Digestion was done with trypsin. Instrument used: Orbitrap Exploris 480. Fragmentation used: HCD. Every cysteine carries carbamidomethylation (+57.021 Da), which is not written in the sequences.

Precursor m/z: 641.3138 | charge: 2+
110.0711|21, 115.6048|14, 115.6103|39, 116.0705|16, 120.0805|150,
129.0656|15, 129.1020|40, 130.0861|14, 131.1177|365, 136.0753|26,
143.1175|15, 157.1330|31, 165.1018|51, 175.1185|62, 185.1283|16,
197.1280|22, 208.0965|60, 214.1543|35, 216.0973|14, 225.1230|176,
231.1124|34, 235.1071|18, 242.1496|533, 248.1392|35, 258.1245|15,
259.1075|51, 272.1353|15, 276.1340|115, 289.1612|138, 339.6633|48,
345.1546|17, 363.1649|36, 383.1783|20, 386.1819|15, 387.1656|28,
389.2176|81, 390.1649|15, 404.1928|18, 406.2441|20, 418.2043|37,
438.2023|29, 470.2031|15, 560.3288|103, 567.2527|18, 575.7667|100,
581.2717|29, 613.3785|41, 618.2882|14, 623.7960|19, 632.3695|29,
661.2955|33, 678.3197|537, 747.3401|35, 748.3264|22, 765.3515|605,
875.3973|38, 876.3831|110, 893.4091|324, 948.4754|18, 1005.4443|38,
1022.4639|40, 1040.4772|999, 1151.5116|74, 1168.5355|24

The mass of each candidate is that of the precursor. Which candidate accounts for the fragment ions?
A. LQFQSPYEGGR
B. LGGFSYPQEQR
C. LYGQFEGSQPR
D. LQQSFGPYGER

Which one? A, LQFQSPYEGGR. How many b and y ions does each candidate match? 13 for A, 2 for B, 2 for C and 6 for D.

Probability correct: 99%
Ions assigned:
1040.4772: y9
765.3515: y7
678.3197: y6
242.1496: b2
893.4091: y8
225.1230: b2-NH3
120.0805: imm. F
289.1612: y3
276.1340: internal QF
876.3831: y8-NH3
575.7667: y10-H2O++
389.2176: b3
1151.5116: y10-NH3
175.1185: y1
339.6633: y6++
1022.4639: y9-H2O
875.3973: y8-H2O
418.2043: y4
363.1649: internal FQS
214.1543: a2
747.3401: y7-H2O
248.1392: internal QF-CO
661.2955: y6-NH3
581.2717: y5
438.2023: y8-H2O++
136.0753: imm. Y
1168.5355: y10
748.3264: y7-NH3
383.1783: y7++
404.1928: internal QFQ
345.1546: internal FQS-H2O
390.1649: internal PYE
272.1353: y3-NH3
216.0973: internal QS